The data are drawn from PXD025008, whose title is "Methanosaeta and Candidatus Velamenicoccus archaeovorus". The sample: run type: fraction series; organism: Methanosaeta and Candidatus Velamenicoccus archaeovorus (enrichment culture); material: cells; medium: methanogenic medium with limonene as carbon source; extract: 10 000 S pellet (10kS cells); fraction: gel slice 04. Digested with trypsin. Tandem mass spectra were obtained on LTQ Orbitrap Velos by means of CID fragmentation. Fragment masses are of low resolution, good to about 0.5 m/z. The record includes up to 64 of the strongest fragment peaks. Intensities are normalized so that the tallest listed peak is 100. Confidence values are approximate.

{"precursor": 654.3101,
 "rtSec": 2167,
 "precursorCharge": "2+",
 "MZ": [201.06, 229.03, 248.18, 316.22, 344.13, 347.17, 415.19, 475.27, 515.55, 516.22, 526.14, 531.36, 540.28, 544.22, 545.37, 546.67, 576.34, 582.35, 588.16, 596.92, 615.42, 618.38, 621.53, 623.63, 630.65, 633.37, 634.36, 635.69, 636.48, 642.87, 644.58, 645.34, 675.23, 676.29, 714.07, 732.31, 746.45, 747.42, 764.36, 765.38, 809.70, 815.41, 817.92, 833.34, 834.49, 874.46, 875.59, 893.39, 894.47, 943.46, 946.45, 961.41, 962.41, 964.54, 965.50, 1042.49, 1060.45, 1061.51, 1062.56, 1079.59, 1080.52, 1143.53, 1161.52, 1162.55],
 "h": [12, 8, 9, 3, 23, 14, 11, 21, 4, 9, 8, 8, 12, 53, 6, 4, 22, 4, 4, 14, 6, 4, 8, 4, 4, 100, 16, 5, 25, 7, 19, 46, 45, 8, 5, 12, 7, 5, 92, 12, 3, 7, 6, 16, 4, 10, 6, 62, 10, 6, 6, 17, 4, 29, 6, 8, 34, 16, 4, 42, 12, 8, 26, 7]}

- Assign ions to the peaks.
  y2 248.18
y3 347.17
y4 475.27
y5 576.34
y6 633.37
y7 764.36
y8 893.39
y9 964.54
y10 1079.59
y10 2+ 540.28
y11 2+ 596.92
b2 229.03
b3 344.13
b4 415.19
b5 544.22
b6 675.23
b7 732.31
b8 833.34
b9 961.41
b10 1060.45
b11 1161.52
y6-H2O 615.42
y7-H2O 746.45
y9-H2O 946.45
y10-H2O 2+ 531.36
b5-H2O 526.14
b8-H2O 815.41
b9-H2O 943.46
b10-H2O 1042.49
b11-H2O 1143.53
a2 201.06
a3 316.22
a5 516.22
prec-H2O 2+ 645.34
b5 isotope 545.37
y6 isotope 634.36
b6 isotope 676.29
y7 isotope 765.38
b8 isotope 834.49
y8 isotope 894.47
b9 isotope 962.41
y9 isotope 965.50
y10 isotope 1080.52
b11 isotope 1162.55

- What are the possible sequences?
  1) DLDAEMGTQVTK - near certain, 99%

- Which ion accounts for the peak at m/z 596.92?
  m/z 596.92 is y11 2+: the last 11 residues (LDAEMGTQVTK), charge 2+.

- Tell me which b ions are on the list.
  b2, b3, b4, b5, b6, b7, b8, b9, b10 and b11.

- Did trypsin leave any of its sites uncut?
  None.